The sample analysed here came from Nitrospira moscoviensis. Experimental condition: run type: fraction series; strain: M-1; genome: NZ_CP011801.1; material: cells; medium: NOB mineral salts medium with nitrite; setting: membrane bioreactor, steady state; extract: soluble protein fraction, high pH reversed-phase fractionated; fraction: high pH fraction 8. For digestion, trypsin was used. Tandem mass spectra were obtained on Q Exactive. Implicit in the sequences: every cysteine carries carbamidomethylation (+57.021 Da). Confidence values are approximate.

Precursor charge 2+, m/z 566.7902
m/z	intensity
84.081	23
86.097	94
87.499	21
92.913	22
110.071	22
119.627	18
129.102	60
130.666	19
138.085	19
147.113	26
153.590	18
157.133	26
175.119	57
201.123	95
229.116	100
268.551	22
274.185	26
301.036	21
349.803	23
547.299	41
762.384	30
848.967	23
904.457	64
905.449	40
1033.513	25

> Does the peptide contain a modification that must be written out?
No, none to report.

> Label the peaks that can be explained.
175.119 [y1 +R]; 547.299 [y5]; 762.384 [y7 +SQ]; 904.457 [y9 +AA]; 1033.513 [y10 +E]; 229.116 [b2 +VE]; 201.123 [a2]; 86.097 [immonium L/I]

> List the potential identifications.
1. VEAASQGAMIR (very high)

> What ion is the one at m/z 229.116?
The ion at m/z 229.116 is b2, corresponding to the first 2 residues (VE), charge 1+.

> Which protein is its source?
Cation efflux system protein CzcA (czcA, A0A0K2GED4), residues 955 to 965.

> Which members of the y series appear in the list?
y1, y5, y7, y9 and y10.